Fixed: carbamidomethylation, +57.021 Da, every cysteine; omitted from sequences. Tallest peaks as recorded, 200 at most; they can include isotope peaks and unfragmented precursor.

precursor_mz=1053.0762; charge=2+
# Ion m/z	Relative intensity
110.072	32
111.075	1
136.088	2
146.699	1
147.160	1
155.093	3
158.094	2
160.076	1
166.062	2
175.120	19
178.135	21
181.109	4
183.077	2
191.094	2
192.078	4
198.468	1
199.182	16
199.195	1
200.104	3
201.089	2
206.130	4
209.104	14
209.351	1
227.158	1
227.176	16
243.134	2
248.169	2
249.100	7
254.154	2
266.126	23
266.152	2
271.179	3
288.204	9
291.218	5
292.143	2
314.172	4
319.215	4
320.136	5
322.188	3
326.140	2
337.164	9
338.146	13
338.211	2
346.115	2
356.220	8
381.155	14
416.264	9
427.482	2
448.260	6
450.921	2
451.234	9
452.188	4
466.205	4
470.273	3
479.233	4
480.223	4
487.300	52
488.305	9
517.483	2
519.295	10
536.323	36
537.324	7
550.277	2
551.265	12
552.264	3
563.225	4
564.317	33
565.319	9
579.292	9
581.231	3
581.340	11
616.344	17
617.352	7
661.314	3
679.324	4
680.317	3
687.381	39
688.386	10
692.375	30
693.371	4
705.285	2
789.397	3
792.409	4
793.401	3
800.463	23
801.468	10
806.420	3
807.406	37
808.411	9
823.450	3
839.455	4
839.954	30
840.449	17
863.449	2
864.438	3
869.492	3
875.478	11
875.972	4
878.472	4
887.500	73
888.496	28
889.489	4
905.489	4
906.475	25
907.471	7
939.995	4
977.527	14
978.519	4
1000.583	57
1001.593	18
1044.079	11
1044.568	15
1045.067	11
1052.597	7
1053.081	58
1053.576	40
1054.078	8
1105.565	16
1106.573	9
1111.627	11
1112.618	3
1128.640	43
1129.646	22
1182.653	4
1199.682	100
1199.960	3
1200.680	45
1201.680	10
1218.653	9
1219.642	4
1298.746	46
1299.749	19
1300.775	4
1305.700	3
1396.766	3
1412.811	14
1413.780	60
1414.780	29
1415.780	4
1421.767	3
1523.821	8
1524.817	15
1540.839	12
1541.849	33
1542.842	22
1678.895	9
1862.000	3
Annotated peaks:
y1 +R 175.120
y2 +L 288.204
y3 +Q 416.264
y4 +A 487.300
y5 +E 616.344
y6 +A 687.381
y7 +L 800.463
y8 +S 887.500
y9 +L 1000.583
y10 +Q 1128.640
y11 +A 1199.682
y12 +V 1298.746
y13 +N[+0.9840] 1413.780
y14 +Q 1541.849
y15 +H 1678.895
y15^2 839.954
y16^2 +A 875.478
y17^2 +E 939.995
b2 +IL 227.176
b3 +E 356.220
b5 +AH 564.317
b6 +Q 692.375
b7 +N[+0.9840] 807.406
b8 +V 906.475
b10 +AQ 1105.565
b11 +L 1218.653
b12 +S 1305.700
y1-17 158.094
y2-17 271.179
y4-17 470.273
y8-18 869.492
y10-17 1111.627
y11-17 1182.653
y13-17 1396.766
y14-18 1523.821
y14-17 1524.817
b3-18 338.211
b7-18 789.397
a2 199.182
a5 536.323
a8 878.472
precursor-18^2 1044.079
precursor-17^2 1044.568
precursor^2 1053.081
int. AH-28 181.109
int. EA-18 183.077
int. AQ 200.104
int. EA 201.089
int. AH 209.104
int. LE 243.134
int. HQ 266.126
int. LEA 314.172
int. EAH-18 320.136
int. AHQ 337.164
int. EAH 338.146
int. HQN[+0.9840] 381.155
int. LEAH 451.234
int. AHQN[+0.9840] 452.188
int. EAHQ 466.205
int. HQN[+0.9840]V 480.223
immonium H 110.072
immonium H iso1 111.075
y4 iso1 488.305
a5 iso1 537.324
b5 iso1 565.319
y5 iso1 617.352
y6 iso1 688.386
b6 iso1 693.371
y7 iso1 801.468
b7 iso1 808.411
y15^2 iso1 840.449
y16^2 iso1 875.972
y8 iso1 888.496
b8 iso1 907.471
y9 iso1 1001.593
precursor-17^2 iso1 1045.067
precursor^2 iso1 1053.576
precursor^2 iso2 1054.078
b10 iso1 1106.573
y10 iso1 1129.646
y11 iso1 1200.680
y11 iso2 1201.680
y12 iso1 1299.749
y13 iso1 1414.780
y13 iso2 1415.780
y14 iso1 1542.842
Proposed sequence: ILEAHQN[+0.9840]VAQLSLAEAQLR
How sure: very high, 99%
Modifications: deamidation on N7
Theoretical neutral mass: 2104.1277 Da
Mass error: +4.8 ppm
Intensity explained: 85%
Bonds covered: 17 of 18
Precursor neutral mass: 2104.138 Da

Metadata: organism=Homo sapiens. Digestion of the proteins employed trypsin. Spectra were acquired by HCD fragmentation.